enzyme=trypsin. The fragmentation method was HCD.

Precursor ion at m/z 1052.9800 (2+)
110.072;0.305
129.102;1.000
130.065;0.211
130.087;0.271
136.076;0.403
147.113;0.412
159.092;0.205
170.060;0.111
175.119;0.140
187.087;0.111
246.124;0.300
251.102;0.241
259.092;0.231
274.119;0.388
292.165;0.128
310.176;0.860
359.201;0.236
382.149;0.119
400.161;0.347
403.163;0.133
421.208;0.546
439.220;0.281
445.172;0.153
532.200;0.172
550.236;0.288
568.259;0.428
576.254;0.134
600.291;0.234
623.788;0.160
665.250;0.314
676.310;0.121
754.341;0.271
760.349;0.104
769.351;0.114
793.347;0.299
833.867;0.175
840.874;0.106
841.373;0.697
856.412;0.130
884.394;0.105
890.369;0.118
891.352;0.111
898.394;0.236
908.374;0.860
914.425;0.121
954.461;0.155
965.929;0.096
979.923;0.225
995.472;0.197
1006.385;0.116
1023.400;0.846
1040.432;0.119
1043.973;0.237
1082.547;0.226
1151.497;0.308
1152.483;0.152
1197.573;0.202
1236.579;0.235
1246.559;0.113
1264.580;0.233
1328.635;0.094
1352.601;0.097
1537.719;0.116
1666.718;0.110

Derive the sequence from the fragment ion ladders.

The precursor sits at m/z 1052.9800 with charge 2+, so the neutral mass is 2103.945 Da.

y ions in order from the C-terminus, measured from water plus a proton (19.018):
y1 147.113: +128.095 = K
y2 310.176: +163.063 = Y
y3 439.220: +129.044 = E
y4 568.259: +129.039 = E
y5 754.341: +186.082 = W
y6 841.373: +87.032 = S
y7 954.461: +113.088 = L/I
y8 1082.547: +128.086 = K
y9 1197.573: +115.026 = D
Remaining mass between the last y ion and MH+: 907.38 = an open gap

b ions: N-terminus first, starting mass one proton (1.007):
b? 550.236: +549.229 = an open gap
b? 665.250: +115.014 = D
b? 793.347: +128.097 = K
b? 908.374: +115.027 = D
b? 1023.400: +115.026 = D
b? 1151.497: +128.097 = K
b? 1264.580: +113.083 = L/I
b? 1666.718: +402.138 = an open gap
Mass difference, last b ion to MH+ minus H2O: 420.22 = an open gap

From these steps alone: [549.229]DKDDKLSWEEYK. Each L may be isoleucine.

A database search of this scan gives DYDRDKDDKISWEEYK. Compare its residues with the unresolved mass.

- DYDR: calculated 549.218, observed 549.229
The peptide's calculated mass is 2103.939 Da.

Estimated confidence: very strong
Peaks accounted for: 129.10 (y1-H2O); 310.18 (y2); 908.37 (b7); 1023.40 (b8); 841.37 (y6); 421.21 (y3-H2O); 568.26 (y4); 147.11 (y1); 136.08 (imm. Y); 274.12 (int(SW)); 665.25 (b5); 1151.50 (b9); 246.12 (int(SW-CO)); 793.35 (b6); 550.24 (b4); 439.22 (y3); 754.34 (y5); 130.09 (y1-NH3); 251.10 (a2); 1043.97 (parent-H2O++); 898.39 (b14++); 1236.58 (a10); 1264.58 (b10); 259.09 (int(EE)); 1082.55 (y8); 979.92 (b15++); 159.09 (imm. W); 1197.57 (y9); 995.47 (y15++); 833.87 (b13++); 532.20 (int(SWEE)); 623.79 (b10-H2O++); 954.46 (y7); 445.17 (int(WEE)); 576.25 (b9++); 403.16 (int(SWE)); 856.41 (y13++); 292.17 (y2-H2O); 676.31 (b11++); 890.37 (b7-H2O); 1006.39 (b8-NH3); 1537.72 (b12); 769.35 (b12++); 1246.56 (b10-H2O); 891.35 (b7-NH3); 1666.72 (b13); 760.35 (b12-H2O++)